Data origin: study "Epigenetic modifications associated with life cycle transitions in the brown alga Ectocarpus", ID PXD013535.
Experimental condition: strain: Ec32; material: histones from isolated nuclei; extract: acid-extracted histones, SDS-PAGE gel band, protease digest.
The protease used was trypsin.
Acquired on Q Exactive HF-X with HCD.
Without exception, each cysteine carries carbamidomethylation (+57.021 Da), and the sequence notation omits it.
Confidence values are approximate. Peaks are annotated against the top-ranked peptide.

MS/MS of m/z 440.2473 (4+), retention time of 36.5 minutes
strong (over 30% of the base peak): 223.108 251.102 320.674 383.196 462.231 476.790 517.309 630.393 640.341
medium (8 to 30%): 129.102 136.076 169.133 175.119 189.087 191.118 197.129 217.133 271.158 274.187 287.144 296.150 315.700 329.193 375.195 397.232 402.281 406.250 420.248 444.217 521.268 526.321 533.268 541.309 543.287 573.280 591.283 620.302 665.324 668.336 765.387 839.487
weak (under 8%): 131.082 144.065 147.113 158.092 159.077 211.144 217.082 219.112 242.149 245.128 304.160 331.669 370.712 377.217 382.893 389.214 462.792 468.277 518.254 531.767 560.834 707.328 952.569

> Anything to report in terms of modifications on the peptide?
Nope.

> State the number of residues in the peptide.
Peptide length = 16 residues.

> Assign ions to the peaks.
y1 +R at 175.119, y2 +E at 304.160, y3 +A at 375.195, y4 +S at 462.231, y5 +A at 533.268, y6 +S at 620.302, y7 +S at 707.328, y12++ at 640.341, b6++ at 370.712, b7 +V at 839.487, b7++ at 420.248, b8 +L at 952.569, b8++ at 476.790, b9++ +V at 526.321, y1-NH3 at 158.092, y4-H2O at 444.217, y4-NH3++ at 223.108, b8-NH3++ at 468.277, b9-H2O++ at 517.309, b10-H2O++ at 560.834, internal SA-CO at 131.082, internal SA at 159.077

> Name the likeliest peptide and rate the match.
KPRPNFVLVSSASAER
Probability correct: 99%

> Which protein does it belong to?
NADH:ubiquinone oxidoreductase complex I (Esi_0013_0187, D8LEE1), residues 411 to 426.

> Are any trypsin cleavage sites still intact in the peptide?
No, none.